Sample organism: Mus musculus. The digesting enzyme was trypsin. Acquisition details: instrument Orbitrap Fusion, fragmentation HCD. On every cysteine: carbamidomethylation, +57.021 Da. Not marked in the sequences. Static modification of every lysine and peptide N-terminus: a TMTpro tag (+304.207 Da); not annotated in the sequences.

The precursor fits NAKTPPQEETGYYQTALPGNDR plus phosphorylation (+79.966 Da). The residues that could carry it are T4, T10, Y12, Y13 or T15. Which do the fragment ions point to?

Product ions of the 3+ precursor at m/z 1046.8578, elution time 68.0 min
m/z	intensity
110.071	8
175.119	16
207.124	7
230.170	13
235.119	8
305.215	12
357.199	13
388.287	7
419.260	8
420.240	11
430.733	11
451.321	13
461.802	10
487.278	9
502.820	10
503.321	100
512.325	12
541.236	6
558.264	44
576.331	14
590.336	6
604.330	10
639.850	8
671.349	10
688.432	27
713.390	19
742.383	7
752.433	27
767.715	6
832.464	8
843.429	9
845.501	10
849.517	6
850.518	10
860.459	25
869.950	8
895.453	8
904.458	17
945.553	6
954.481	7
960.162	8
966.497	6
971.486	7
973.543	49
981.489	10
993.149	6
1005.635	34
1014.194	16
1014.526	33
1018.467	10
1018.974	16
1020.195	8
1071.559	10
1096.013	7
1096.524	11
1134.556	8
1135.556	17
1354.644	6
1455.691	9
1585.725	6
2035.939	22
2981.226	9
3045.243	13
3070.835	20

The residue carrying it is T4: NAKT[+79.9663]PPQEETGYYQTALPGNDR. The ions b7++ at 713.390, y18++ at 1018.467 and y18 at 2035.939 fit T4 and not T10. ion(s): b7++ at 713.390, y18++ at 1018.467 and y18 at 2035.939 | fits: T4 | does not fit: Y12. T4 fits b7++ at 713.390, y18++ at 1018.467 and y18 at 2035.939; the alternative, Y13, fails to.

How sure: confident
Peaks accounted for:
* 175.119 = y1
* 558.264 = y5
* 671.349 = y6
* 742.383 = y7
* 843.429 = y8
* 971.486 = y9
* 1134.556 = y10
* 1354.644 = y12
* 1455.691 = y13
* 2035.939 = y18
* 1018.467 = y18++
* 419.260 = b1
* 461.802 = b3++
* 713.390 = b7++
* 541.236 = y5-NH3
* 1005.635 = b4-H3PO4
* 503.321 = b4-H3PO4++
* 1014.194 = prec-H3PO4+++
* 305.215 = whole tag
* 1014.526 = prec-H3PO4+++ isotope
* 1018.974 = y18++ isotope